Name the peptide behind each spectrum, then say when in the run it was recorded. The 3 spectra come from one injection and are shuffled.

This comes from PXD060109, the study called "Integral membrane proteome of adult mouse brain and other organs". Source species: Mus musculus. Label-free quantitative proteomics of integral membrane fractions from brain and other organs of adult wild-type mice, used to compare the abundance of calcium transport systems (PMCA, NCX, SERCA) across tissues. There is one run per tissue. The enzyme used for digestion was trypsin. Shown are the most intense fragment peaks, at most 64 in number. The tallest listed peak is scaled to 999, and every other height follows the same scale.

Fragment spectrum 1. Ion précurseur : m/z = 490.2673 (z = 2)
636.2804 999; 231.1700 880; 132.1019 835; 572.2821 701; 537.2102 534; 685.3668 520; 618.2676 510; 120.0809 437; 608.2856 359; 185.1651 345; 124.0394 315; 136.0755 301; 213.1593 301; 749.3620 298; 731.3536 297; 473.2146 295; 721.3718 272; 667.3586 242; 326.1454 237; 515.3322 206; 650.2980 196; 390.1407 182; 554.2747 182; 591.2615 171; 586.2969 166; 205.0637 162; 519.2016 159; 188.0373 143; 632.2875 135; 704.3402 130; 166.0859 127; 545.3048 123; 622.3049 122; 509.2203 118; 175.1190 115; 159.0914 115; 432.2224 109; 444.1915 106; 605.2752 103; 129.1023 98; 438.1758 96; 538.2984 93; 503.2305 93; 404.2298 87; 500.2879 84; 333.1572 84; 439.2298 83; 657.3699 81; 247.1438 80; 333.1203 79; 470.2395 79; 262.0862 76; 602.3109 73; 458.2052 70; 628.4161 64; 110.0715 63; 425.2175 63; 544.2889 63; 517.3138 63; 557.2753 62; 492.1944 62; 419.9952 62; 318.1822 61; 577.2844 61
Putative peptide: GM(ox)GGAFVLVL
Est. probability: 99%
Close rivals: none found
Labelled peaks:
636.2804 999 b7; 231.1700 880 y2; 132.1019 835 y1; 572.2821 701 b7-CH4SO; 537.2102 534 b6; 685.3668 520 b8-CH4SO; 618.2676 510 b7-H2O; 120.0809 437 imm F; 608.2856 359 a7; 185.1651 345 none; 124.0394 315 none; 136.0755 301 none; 213.1593 301 y2-H2O; 749.3620 298 b8; 731.3536 297 b8-H2O; 473.2146 295 b6-CH4SO; 721.3718 272 a8; 667.3586 242 none; 326.1454 237 b5-CH4SO; 515.3322 206 none; 650.2980 196 none; 390.1407 182 b5; 554.2747 182 none; 591.2615 171 none; 586.2969 166 none; 205.0637 162 b2; 519.2016 159 b6-H2O; 188.0373 143 none; 632.2875 135 none; 704.3402 130 none; 166.0859 127 none; 545.3048 123 none; 622.3049 122 none; 509.2203 118 a6; 175.1190 115 none; 159.0914 115 none; 432.2224 109 none; 444.1915 106 none; 605.2752 103 none; 129.1023 98 none; 438.1758 96 none; 538.2984 93 none; 503.2305 93 none; 404.2298 87 none; 500.2879 84 none; 333.1572 84 int. GGAF; 439.2298 83 none; 657.3699 81 none; 247.1438 80 none; 333.1203 79 int. M(ox)GGA; 470.2395 79 none; 262.0862 76 b3; 602.3109 73 none; 458.2052 70 none; 628.4161 64 none; 110.0715 63 none; 425.2175 63 none; 544.2889 63 none; 517.3138 63 none; 557.2753 62 none; 492.1944 62 none; 419.9952 62 none; 318.1822 61 int. AFV; 577.2844 61 none
Eluted at 132.0 min

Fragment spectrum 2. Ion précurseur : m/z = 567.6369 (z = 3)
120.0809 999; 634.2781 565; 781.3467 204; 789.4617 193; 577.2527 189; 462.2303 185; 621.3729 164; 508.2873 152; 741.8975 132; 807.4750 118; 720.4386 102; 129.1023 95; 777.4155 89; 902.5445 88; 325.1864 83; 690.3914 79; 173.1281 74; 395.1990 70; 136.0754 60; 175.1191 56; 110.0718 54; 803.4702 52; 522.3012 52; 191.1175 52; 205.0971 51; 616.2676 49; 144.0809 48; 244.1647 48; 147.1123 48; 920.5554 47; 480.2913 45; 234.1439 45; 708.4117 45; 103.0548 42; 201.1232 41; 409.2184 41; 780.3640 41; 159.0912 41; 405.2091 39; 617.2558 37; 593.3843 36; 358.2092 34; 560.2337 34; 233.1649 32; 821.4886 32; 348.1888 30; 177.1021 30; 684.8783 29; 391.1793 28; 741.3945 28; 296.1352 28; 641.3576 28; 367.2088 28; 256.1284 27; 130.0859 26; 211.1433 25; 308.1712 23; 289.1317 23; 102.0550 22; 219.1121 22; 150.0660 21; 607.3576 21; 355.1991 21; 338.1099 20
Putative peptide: VTGHILVSLFGN(deam)GGNSK
Est. probability: 99%
Close rivals: none found
Labelled peaks:
120.0809 999 imm F; 634.2781 565 y7; 781.3467 204 y8; 789.4617 193 b8-H2O; 577.2527 189 y6; 462.2303 185 y5; 621.3729 164 b6; 508.2873 152 b5; 741.8975 132 none; 807.4750 118 b8; 720.4386 102 b7; 129.1023 95 y1-H2O; 777.4155 89 none; 902.5445 88 b9-H2O; 325.1864 83 none; 690.3914 79 none; 173.1281 74 a2; 395.1990 70 b4; 136.0754 60 none; 175.1191 56 none; 110.0718 54 imm H; 803.4702 52 none; 522.3012 52 none; 191.1175 52 none; 205.0971 51 int. FG; 616.2676 49 y7-H2O; 144.0809 48 none; 244.1647 48 none; 147.1123 48 y1; 920.5554 47 b9; 480.2913 45 a5; 234.1439 45 y2; 708.4117 45 none; 103.0548 42 none; 201.1232 41 b2; 409.2184 41 int. TGHI; 780.3640 41 none; 159.0912 41 none; 405.2091 39 y4; 617.2558 37 y7-NH3; 593.3843 36 none; 358.2092 34 none; 560.2337 34 y6-NH3; 233.1649 32 none; 821.4886 32 none; 348.1888 30 y3; 177.1021 30 int. FG-CO; 684.8783 29 none; 391.1793 28 y8^2; 741.3945 28 none; 296.1352 28 int. TGH; 641.3576 28 none; 367.2088 28 a4; 256.1284 27 none; 130.0859 26 y1-NH3; 211.1433 25 none; 308.1712 23 int. GHI; 289.1317 23 y6^2; 102.0550 22 none; 219.1121 22 none; 150.0660 21 none; 607.3576 21 none; 355.1991 21 none; 338.1099 20 none
Eluted at 107.1 min

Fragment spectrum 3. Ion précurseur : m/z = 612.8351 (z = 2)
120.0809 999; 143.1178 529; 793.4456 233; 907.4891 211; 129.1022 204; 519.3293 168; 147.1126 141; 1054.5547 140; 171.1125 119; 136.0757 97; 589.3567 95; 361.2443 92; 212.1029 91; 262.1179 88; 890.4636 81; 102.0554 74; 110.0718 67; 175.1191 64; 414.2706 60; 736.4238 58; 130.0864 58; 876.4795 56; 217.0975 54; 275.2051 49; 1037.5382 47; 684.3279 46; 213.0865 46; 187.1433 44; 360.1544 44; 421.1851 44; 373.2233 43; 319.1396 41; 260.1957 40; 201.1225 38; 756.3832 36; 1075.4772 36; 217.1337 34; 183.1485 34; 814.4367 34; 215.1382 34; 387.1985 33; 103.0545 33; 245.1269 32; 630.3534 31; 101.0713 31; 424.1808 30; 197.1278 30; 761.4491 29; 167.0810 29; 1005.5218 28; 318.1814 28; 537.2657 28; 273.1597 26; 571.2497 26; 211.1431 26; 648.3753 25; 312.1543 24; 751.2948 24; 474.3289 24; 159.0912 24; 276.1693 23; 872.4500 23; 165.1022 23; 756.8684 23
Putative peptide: GIFNGFS(fo)ITLK
Est. probability: 90%
Close rivals: none found
Labelled peaks:
120.0809 999 imm F; 143.1178 529 a2; 793.4456 233 y7; 907.4891 211 y8; 129.1022 204 y1-H2O; 519.3293 168 none; 147.1126 141 y1; 1054.5547 140 y9; 171.1125 119 b2; 136.0757 97 none; 589.3567 95 y5; 361.2443 92 y3; 212.1029 91 none; 262.1179 88 int. FN; 890.4636 81 y8-NH3; 102.0554 74 none; 110.0718 67 none; 175.1191 64 none; 414.2706 60 none; 736.4238 58 y6; 130.0864 58 y1-NH3; 876.4795 56 none; 217.0975 54 none; 275.2051 49 none; 1037.5382 47 y9-NH3; 684.3279 46 none; 213.0865 46 none; 187.1433 44 int. IT-CO; 360.1544 44 none; 421.1851 44 none; 373.2233 43 none; 319.1396 41 int. FNG; 260.1957 40 y2; 201.1225 38 none; 756.3832 36 none; 1075.4772 36 none; 217.1337 34 none; 183.1485 34 none; 814.4367 34 none; 215.1382 34 int. IT; 387.1985 33 none; 103.0545 33 none; 245.1269 32 none; 630.3534 31 none; 101.0713 31 none; 424.1808 30 none; 197.1278 30 int. IT-H2O; 761.4491 29 none; 167.0810 29 none; 1005.5218 28 none; 318.1814 28 b3; 537.2657 28 none; 273.1597 26 none; 571.2497 26 none; 211.1431 26 none; 648.3753 25 none; 312.1543 24 none; 751.2948 24 none; 474.3289 24 y4; 159.0912 24 none; 276.1693 23 none; 872.4500 23 none; 165.1022 23 none; 756.8684 23 none
Eluted at 129.6 min